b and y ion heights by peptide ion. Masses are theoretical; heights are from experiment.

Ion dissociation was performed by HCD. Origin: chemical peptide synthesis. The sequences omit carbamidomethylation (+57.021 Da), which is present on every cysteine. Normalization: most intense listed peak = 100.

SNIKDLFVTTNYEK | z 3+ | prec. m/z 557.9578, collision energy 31
(147.113, 11) "y1"
(202.082, 18) "b2"
(276.155, 9) "y2"
(315.166, 7) "b3"
(378.182, 5) "y6^2"
(427.716, 2) "y7^2"
(439.219, 12) "y3"
(443.261, 2) "b4"
(459.258, 2) "b8^2"
(509.782, 3) "b9^2"
(553.262, 23) "y4"
(654.309, 43) "y5"
(671.372, 42) "b6"
(679.354, 3) "y11^2"
(735.896, 2) "y12^2"
(755.357, 100) "y6"
(818.441, 53) "b7"
(854.425, 24) "y7"
(917.509, 7) "b8"
(1001.494, 2) "y8"

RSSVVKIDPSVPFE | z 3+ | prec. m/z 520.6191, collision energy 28
(148.060, 23) "y1"
(295.129, 10) "y2"
(392.182, 43) "y3"
(430.241, 2) "b4"
(443.261, 5) "b8^2"
(491.788, 2) "b9^2"
(529.309, 11) "b5"
(535.304, 11) "b10^2"
(584.838, 100) "b11^2"
(633.364, 3) "b12^2"
(657.404, 3) "b6"
(706.898, 9) "b13^2"
(770.488, 2) "b7"
(885.515, 6) "b8"

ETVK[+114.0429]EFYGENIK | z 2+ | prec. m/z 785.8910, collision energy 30
(147.113, 16) "y1"
(231.098, 14) "b2"
(260.197, 9) "y2"
(330.166, 2) "b3"
(374.240, 17) "y3"
(503.282, 6) "y4"
(560.304, 53) "y5"
(572.304, 7) "b4"
(621.312, 51) "y9^2"
(670.846, 31) "y10^2"
(701.346, 4) "b5"
(721.370, 5) "y11^2"
(723.367, 49) "y6"
(848.415, 4) "b6"
(870.436, 73) "y7"
(999.478, 100) "y8"
(1011.478, 2) "b7"
(1197.542, 2) "b9"
(1241.616, 38) "y9"
(1311.585, 1) "b10"
(1340.684, 8) "y10"
(1424.669, 1) "b11"

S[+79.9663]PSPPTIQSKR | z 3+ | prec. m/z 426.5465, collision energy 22
(175.119, 3) "y1"
(259.656, 3) "y4^2"
(265.058, 11) "b2"
(303.214, 2) "y2"
(316.198, 2) "y5^2"
(352.090, 3) "b3"
(366.722, 2) "y6^2"
(390.246, 13) "y3"
(415.248, 21) "y7^2"
(463.775, 100) "y8^2"
(507.291, 13) "y9^2"
(518.305, 21) "y4"
(555.817, 7) "y10^2"
(631.389, 3) "y5"
(732.436, 3) "y6"
(829.489, 7) "y7"

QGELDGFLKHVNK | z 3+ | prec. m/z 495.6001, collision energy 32
(147.113, 25) "y1"
(186.087, 4) "b2"
(249.145, 7) "y4^2"
(261.156, 46) "y2"
(313.193, 4) "y5^2"
(315.130, 5) "b3"
(360.224, 17) "y3"
(369.735, 11) "y6^2"
(443.269, 10) "y7^2"
(471.780, 90) "y8^2"
(497.283, 54) "y4"
(529.293, 100) "y9^2"
(585.835, 53) "y10^2"
(625.378, 40) "y5"
(650.356, 12) "y11^2"
(669.844, 10) "b12^2"
(678.867, 15) "y12^2"
(738.462, 31) "y6"
(885.531, 1) "y7"
(942.552, 8) "y8"
(1057.579, 9) "y9"

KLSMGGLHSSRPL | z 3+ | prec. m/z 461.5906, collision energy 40
(132.102, 7) "y1"
(229.155, 31) "y2"
(242.186, 5) "b2"
(259.144, 3) "b5^2"
(348.693, 50) "y6^2"
(385.256, 5) "y3"
(405.235, 5) "y7^2"
(433.746, 6) "y8^2"
(462.257, 23) "y9^2"
(472.288, 24) "y4"
(527.777, 14) "y10^2"
(559.320, 100) "y5"
(571.293, 20) "y11^2"
(574.302, 2) "b6"
(627.835, 3) "y12^2"
(687.386, 4) "b7"
(696.379, 56) "y6"
(809.463, 4) "y7"
(866.484, 9) "y8"
(923.506, 37) "y9"
(1054.546, 6) "y10"
(1141.578, 5) "y11"

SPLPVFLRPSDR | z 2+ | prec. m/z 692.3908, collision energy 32
(175.119, 100) "y1"
(185.092, 47) "b2"
(298.176, 22) "b3"
(395.229, 6) "b4"
(445.746, 2) "y7^2"
(474.231, 23) "y4"
(494.297, 5) "b5"
(543.806, 97) "y9^2"
(600.348, 24) "y10^2"
(605.335, 2) "b11^2"
(641.366, 3) "b6"
(648.875, 19) "y11^2"
(743.416, 4) "y6"
(754.450, 2) "b7"
(890.484, 3) "y7"
(910.551, 13) "b8"
(989.553, 2) "y8"
(1086.605, 17) "y9"
(1209.663, 90) "b11"

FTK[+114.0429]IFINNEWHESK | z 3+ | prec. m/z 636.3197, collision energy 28
(147.113, 21) "y1"
(234.145, 49) "y2"
(249.123, 39) "b2"
(250.627, 3) "y4^2"
(343.666, 8) "y5^2"
(363.187, 29) "y3"
(376.211, 8) "b5^2"
(408.188, 8) "y6^2"
(465.209, 20) "y7^2"
(491.261, 44) "b3"
(500.246, 68) "y4"
(522.231, 34) "y8^2"
(578.773, 29) "y9^2"
(604.345, 47) "b4"
(611.317, 11) "b9^2"
(652.307, 68) "y10^2"
(686.326, 89) "y5"
(708.849, 59) "y11^2"
(751.414, 63) "b5"
(772.886, 13) "b11^2"
(815.368, 44) "y6"
(829.918, 100) "y12^2"
(837.407, 9) "b12^2"
(864.498, 27) "b6"
(880.442, 50) "y13^2"
(880.923, 47) "b13^2"
(929.411, 64) "y7"
(978.541, 11) "b7"
(1043.454, 97) "y8"
(1156.538, 31) "y9"
(1221.626, 5) "b9"
(1303.607, 29) "y10"
(1416.691, 9) "y11"

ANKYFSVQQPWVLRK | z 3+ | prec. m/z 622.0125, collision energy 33
(147.113, 5) "y1"
(186.087, 5) "b2"
(303.214, 5) "y2"
(314.182, 5) "b3"
(399.753, 29) "y6^2"
(405.711, 1) "b7^2"
(416.298, 12) "y3"
(469.740, 2) "b8^2"
(477.246, 10) "b4"
(515.366, 21) "y4"
(527.811, 2) "y8^2"
(533.769, 1) "b9^2"
(577.346, 2) "y9^2"
(620.862, 3) "y10^2"
(624.314, 7) "b5"
(694.396, 5) "y11^2"
(701.446, 21) "y5"
(711.346, 8) "b6"
(775.928, 5) "y12^2"
(798.498, 100) "y6"
(810.414, 9) "b7"
(839.975, 3) "y13^2"
(926.557, 14) "y7"
(938.473, 4) "b8"
(1054.616, 8) "y8"
(1066.532, 2) "b9"
(1240.716, 3) "y10"

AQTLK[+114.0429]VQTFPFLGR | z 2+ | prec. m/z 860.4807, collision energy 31
(175.119, 6) "y1"
(200.103, 22) "b2"
(232.140, 17) "y2"
(301.151, 26) "b3"
(345.224, 7) "y3"
(414.235, 5) "b4"
(492.293, 4) "y4"
(589.346, 60) "y5"
(653.867, 11) "y10^2"
(656.373, 14) "b5"
(710.409, 8) "y11^2"
(736.414, 26) "y6"
(755.441, 11) "b6"
(760.933, 7) "y12^2"
(837.462, 34) "y7"
(883.500, 5) "b7"
(965.520, 84) "y8"
(1064.589, 100) "y9"
(1131.616, 5) "b9"
(1306.727, 41) "y10"
(1419.811, 11) "y11"
(1520.858, 14) "y12"

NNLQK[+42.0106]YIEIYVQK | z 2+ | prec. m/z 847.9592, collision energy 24
(147.113, 11) "y1"
(229.093, 78) "b2"
(275.171, 27) "y2"
(342.177, 61) "b3"
(374.240, 30) "y3"
(470.236, 25) "b4"
(537.303, 61) "y4"
(579.811, 2) "b9^2"
(613.345, 4) "y9^2"
(640.341, 38) "b5"
(650.387, 24) "y5"
(661.343, 1) "b10^2"
(677.374, 22) "y10^2"
(733.916, 37) "y11^2"
(779.430, 55) "y6"
(790.938, 5) "y12^2"
(803.405, 15) "b6"
(892.514, 52) "y7"
(916.489, 13) "b7"
(1045.531, 14) "b8"
(1055.577, 100) "y8"
(1158.615, 13) "b9"
(1225.683, 86) "y9"
(1321.679, 6) "b10"
(1353.741, 67) "y10"
(1420.747, 4) "b11"
(1466.825, 17) "y11"